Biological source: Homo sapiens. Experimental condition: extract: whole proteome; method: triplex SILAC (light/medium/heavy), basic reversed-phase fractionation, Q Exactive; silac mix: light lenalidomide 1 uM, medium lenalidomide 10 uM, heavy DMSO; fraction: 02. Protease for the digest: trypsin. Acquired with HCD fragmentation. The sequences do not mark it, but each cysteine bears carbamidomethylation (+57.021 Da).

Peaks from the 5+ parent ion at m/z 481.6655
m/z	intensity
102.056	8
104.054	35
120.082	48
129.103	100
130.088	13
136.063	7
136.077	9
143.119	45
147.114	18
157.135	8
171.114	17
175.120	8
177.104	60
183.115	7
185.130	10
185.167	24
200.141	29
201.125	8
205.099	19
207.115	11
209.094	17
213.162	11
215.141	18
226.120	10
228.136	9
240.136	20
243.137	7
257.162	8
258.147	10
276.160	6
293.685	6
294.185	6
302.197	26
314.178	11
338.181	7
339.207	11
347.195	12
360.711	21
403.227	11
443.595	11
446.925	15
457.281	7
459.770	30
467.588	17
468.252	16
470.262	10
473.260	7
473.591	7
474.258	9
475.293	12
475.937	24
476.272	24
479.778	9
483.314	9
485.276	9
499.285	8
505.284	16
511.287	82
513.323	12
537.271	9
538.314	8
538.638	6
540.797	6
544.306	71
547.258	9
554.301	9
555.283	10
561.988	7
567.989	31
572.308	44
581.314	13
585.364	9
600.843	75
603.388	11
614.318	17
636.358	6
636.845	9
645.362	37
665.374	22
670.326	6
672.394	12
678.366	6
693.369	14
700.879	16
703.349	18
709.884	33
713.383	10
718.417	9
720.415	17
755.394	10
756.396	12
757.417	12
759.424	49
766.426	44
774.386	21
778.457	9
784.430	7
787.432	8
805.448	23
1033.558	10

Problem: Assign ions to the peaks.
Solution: 147.114: y1; 276.160: y2; 347.195: y3; 475.293: y4; 603.388: y5; 302.197: y5^2; 718.417: y6; 805.448: y7; 403.227: y7^2; 459.770: y8^2; 1033.558: y9; 581.314: y10^2; 645.362: y11^2; 709.884: y12^2; 473.591: y12^3; 766.426: y13^2; 511.287: y13^3; 544.306: y14^3; 567.989: y15^3; 228.136: b2; 485.276: b4; 572.308: b5; 703.349: b6; 774.386: b7; 129.103: y1-H2O; 130.088: y1-NH3; 258.147: y2-H2O; 457.281: y4-H2O; 293.685: y5-NH3^2; 787.432: y7-H2O; 636.358: y11-H2O^2; 636.845: y11-NH3^2; 700.879: y12-H2O^2; 757.417: y13-H2O^2; 339.207: b3-NH3; 468.252: b4-NH3; 554.301: b5-H2O; 555.283: b5-NH3; 200.141: a2; 143.119: int. AV-CO; 171.114: int. AV; 183.115: int. IS-H2O; 185.167: int. VL-CO; 201.125: int. IS; 213.162: int. VL; 215.141: int. LE-CO; 243.137: int. LE; 257.162: int. KQ; 102.056: immonium E; 104.054: immonium M

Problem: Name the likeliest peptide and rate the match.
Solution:
* NLKESMAVLEKQDISDKKAEK [99%]